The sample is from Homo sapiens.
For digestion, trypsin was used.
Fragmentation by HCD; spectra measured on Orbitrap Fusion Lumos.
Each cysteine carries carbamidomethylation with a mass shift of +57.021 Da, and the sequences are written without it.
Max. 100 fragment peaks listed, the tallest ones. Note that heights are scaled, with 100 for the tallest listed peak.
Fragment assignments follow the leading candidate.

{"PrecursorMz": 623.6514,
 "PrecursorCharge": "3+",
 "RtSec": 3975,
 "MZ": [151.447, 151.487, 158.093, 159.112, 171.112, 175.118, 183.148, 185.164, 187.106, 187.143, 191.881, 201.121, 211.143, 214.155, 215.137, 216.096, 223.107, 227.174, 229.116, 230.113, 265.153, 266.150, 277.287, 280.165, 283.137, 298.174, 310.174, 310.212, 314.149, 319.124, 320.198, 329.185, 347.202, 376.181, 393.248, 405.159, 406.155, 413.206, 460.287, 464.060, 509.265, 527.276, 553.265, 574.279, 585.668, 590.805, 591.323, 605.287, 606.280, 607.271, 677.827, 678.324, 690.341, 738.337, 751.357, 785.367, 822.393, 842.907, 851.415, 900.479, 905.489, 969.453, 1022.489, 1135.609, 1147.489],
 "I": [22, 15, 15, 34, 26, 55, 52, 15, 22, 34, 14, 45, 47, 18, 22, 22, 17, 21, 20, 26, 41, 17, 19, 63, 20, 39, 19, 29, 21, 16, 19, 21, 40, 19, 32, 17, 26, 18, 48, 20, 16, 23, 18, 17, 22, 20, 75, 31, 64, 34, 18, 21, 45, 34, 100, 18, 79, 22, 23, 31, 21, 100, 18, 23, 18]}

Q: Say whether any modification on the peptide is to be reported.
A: No reportable modification.

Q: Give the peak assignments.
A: y(1)-NH3 = 158.09 | b(2) = 171.11 | y(1) = 175.12 | a(3) = 214.16 | y(3) = 347.20 | y(6)++ = 376.18 | int CML = 405.16 | y(4) = 460.29 | b(6)-H2O = 509.27 | b(6) = 527.28 | y(5) = 591.32 | b(7) = 690.34 | y(6) = 751.36 | y(7) = 822.39 | b(9) = 900.48 | y(8) = 969.45

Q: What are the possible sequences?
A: LGAGDLYPLFACMLTAR [99%]

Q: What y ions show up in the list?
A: y1, y3, y4, y5, y6, y7 and y8.

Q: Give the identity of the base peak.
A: That peak, m/z 751.357, is y(6): the last 6 residues (CMLTAR), charge 1+.

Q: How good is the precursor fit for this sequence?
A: Computed m/z 623.6514, giving 0.0 ppm error.